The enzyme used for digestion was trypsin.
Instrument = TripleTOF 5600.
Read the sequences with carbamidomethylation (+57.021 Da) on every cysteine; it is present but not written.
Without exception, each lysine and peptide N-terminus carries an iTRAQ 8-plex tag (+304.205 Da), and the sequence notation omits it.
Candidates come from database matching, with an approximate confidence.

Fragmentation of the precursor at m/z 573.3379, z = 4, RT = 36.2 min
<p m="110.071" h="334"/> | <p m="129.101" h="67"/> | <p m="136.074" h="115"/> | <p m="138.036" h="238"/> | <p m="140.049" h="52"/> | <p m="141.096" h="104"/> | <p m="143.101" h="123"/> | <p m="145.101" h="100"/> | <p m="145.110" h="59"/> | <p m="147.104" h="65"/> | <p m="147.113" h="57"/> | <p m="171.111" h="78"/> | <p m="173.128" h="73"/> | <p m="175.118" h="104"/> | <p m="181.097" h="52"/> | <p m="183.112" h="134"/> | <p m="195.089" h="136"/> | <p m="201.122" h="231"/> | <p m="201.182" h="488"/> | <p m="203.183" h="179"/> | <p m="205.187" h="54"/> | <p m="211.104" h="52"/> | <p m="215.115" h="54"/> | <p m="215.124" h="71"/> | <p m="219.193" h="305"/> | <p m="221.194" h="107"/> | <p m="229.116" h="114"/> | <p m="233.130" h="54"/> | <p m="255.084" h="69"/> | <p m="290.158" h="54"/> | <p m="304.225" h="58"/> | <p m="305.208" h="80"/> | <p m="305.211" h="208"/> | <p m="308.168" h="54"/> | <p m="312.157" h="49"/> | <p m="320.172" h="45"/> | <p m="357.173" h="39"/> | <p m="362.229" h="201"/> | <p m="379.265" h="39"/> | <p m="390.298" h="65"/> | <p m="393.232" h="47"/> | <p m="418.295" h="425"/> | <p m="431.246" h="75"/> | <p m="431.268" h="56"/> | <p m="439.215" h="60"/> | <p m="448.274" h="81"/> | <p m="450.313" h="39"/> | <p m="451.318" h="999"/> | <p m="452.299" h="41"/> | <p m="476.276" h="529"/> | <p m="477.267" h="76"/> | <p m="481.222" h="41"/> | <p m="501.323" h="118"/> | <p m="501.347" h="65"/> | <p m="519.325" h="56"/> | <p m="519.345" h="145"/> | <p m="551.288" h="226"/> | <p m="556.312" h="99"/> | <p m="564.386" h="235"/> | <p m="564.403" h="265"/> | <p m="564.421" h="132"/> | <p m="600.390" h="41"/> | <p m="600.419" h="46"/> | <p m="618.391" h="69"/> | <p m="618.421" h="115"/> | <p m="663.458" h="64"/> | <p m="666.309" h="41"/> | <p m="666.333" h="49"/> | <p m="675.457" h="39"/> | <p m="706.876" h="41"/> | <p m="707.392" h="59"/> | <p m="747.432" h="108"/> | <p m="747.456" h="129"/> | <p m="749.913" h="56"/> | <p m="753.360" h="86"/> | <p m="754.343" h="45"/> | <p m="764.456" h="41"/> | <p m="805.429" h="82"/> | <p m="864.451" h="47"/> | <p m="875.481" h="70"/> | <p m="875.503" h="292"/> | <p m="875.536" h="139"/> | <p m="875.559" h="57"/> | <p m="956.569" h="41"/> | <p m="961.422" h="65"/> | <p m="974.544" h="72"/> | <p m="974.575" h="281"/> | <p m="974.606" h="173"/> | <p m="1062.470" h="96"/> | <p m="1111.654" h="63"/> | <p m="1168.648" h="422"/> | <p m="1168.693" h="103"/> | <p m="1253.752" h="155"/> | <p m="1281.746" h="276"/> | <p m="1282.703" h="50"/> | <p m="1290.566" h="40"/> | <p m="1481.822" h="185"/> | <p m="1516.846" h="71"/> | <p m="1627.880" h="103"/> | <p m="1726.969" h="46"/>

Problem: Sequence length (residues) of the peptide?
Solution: It has 15 residues.

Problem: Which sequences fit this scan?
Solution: ITVEQVHGLMSQVIK
Assignment confidence: 99%

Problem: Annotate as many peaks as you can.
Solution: {"y1+": 451.318, "b1+": 418.295, "b8+": 1168.648, "Imm-H": 110.071, "b5+": 875.503, "b6+": 974.575, "b9+": 1281.746, "y2+": 564.403, "cleaved tag": 305.211, "b11-H2O+": 1481.822, "a9+": 1253.752, "b2+": 519.345, "b4+": 747.456, "b3+": 618.421, "b12+": 1627.880, "b12-H2O++": 805.429, "a1+": 390.298, "y3+": 663.458, "b7+": 1111.654, "internal-HGLM": 439.215, "y5-NH3++": 431.268, "b13+": 1726.969, "b6-H2O+": 956.569}

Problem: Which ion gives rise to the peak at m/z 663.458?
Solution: It is y3+ at m/z 663.458: the last 3 residues (VIK), charge 1+.

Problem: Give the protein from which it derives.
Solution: MPN domain-containing protein (Ahy_A08g040750, A0A445C072), residues 334 to 348; it is shared, with other genes numbering 1.

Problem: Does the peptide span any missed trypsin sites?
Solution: Zero.

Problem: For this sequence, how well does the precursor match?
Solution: Calculation gives m/z 573.3408, hence an error of -5.0 ppm.